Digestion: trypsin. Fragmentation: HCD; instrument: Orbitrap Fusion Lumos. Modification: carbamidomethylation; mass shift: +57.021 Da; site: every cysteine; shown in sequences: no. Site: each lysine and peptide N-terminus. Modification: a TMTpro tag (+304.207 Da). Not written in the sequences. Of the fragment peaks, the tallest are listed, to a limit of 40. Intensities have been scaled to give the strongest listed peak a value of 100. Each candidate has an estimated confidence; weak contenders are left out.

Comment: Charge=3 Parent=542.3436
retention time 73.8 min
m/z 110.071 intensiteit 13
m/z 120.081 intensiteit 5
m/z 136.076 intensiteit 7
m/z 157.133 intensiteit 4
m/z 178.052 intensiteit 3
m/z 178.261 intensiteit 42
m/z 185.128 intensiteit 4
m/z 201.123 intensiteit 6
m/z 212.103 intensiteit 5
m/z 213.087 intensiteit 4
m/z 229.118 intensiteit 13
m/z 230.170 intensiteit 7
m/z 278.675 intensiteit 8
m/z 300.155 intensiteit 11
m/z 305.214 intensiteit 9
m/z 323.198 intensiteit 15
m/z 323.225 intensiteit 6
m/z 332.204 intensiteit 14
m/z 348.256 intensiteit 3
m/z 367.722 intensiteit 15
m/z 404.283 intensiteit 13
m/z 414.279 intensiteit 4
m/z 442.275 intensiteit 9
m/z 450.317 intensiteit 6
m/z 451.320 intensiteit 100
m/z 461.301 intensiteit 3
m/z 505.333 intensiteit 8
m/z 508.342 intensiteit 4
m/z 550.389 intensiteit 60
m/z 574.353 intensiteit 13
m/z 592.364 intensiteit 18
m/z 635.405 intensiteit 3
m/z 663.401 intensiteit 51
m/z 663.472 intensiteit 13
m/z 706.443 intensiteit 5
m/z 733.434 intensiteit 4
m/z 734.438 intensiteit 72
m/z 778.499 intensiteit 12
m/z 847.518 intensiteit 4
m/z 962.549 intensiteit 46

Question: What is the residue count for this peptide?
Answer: 10 residues.

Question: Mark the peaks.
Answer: 451.320 y1 | 550.389 y2 | 663.472 y3 | 778.499 y4 | 404.283 b1 | 505.333 b2 | 592.364 b3 | 663.401 b4 | 734.438 b5 | 847.518 b6 | 962.549 b7 | 574.353 b3-H2O | 635.405 a4 | 706.443 a5 | 157.133 internal AL-CO | 185.128 internal AL | 201.123 internal LD-CO | 229.118 internal LD | 300.155 internal ALD | 305.214 tag ion

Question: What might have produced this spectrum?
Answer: VTSAALDLVK, probability 0.99

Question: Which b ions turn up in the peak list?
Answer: b1, b2, b3, b4, b5, b6 and b7.

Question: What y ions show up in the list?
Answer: y1, y2, y3 and y4.

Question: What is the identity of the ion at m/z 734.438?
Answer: m/z 734.438 is b5: the first 5 residues (VTSAA), charge 1+.

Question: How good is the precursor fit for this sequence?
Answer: The calculated m/z comes out at 542.3425, for an error of +2.0 ppm.